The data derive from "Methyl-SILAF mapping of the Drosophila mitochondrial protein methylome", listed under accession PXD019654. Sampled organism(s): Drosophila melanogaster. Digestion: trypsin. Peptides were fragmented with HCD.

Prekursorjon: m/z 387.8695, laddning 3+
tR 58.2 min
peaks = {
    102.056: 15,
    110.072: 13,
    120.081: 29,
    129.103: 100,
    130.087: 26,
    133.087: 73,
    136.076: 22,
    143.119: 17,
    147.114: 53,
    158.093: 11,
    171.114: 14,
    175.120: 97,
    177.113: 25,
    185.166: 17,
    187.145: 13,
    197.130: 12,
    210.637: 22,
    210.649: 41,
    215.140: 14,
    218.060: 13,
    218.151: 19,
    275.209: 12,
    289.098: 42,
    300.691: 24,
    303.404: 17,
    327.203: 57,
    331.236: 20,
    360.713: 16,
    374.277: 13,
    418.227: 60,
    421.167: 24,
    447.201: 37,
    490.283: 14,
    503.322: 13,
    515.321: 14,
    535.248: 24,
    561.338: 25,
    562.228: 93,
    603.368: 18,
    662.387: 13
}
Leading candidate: (fo)-RFDDPEVKK, 0.85
Modifications: formylation on the N-terminus
Formula: C51H80N14O17
Monoisotopic mass: 1160.5826 Da
Error: +3.5 ppm
Intensity explained: 35%
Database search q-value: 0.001
Protein: Heat shock 70 kDa protein cognate 5 (Hsc70-5, P29845)
Position in protein: 126-134
Species: Drosophila melanogaster
Measured neutral mass: 1160.587 Da
Peaks accounted for:
102.056  imm(E)
120.081  imm(F)
129.103  y1-18
130.087  y1-17
147.114  y1
275.209  y2
300.691  y5^2+
374.277  y3
447.201  b3
503.322  y4
562.228  b4